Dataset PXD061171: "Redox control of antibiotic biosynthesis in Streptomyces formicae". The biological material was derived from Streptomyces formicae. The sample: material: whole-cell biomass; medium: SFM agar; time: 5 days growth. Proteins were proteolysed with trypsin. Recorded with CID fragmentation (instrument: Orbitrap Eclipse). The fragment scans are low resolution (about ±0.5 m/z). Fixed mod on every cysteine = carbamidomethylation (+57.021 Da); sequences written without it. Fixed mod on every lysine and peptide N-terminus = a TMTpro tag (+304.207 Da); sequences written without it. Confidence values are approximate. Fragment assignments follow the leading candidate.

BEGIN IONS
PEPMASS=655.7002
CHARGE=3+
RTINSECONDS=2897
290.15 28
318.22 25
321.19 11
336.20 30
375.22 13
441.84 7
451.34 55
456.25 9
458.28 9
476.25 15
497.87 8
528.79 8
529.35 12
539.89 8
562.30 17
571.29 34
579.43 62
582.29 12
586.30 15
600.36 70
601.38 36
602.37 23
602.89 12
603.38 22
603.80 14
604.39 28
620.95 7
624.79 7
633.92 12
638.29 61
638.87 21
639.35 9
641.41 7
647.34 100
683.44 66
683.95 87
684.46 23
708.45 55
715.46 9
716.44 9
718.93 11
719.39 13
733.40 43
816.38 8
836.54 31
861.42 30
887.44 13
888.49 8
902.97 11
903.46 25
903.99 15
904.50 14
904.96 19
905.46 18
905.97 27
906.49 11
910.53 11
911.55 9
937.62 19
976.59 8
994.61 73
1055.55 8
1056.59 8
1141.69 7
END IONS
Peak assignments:
375.22	y3
529.35	y5
539.89	b8++
582.29	y6-H2O
600.36	y6
601.38	y6 iso1
683.44	b11++
715.46	y7
719.39	b12++
816.38	y8
887.44	y9
888.49	y9 iso1
910.53	b6
1055.55	y11
Shortlist:
1. RPSPPAPAATDAPGSLR, 90%
Elemental formula: C79[13C]7H142N24[15N]2O26 | Theoretical neutral mass: 1964.0764 Da | Precursor error: +1.2 ppm | Backbone bonds with an ion: 7 of 16 | Protein: Uncharacterized protein (KY5_5171, A0A291QEQ5) | Observed mass: 1964.079 Da